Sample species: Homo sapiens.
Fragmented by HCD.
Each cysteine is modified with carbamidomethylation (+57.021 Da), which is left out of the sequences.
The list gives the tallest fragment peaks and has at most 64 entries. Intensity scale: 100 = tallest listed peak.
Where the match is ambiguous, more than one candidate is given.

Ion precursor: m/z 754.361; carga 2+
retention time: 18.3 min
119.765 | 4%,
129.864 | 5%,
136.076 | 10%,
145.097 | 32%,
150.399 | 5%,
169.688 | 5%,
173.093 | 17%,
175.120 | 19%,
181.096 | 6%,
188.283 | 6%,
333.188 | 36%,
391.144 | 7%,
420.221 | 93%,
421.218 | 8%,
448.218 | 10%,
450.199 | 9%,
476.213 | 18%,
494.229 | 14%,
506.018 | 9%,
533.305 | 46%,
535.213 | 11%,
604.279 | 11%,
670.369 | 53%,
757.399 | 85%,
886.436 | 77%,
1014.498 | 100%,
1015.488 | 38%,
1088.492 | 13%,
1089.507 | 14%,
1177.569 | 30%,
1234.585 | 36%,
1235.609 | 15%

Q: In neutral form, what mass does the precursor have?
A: 1506.707 Da, from (m/z − 1.00728) × 2.

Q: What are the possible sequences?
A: TATGYQESHLSSAR, probability 99%

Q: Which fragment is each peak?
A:
y1	175.120
y3	333.188
y4	420.221
y5	533.305
y6	670.369
y7	757.399
y8	886.436
y9	1014.498
y10	1177.569
y11	1234.585
b2	173.093
b5	494.229
b10	1088.492
b5-18	476.213
b6-18	604.279
a2	145.097
internal TGYQ	450.199
immonium Y	136.076

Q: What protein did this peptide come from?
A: Nuclear pore membrane glycoprotein 210 (NUP210, Q8TEM1), residues 859 to 872.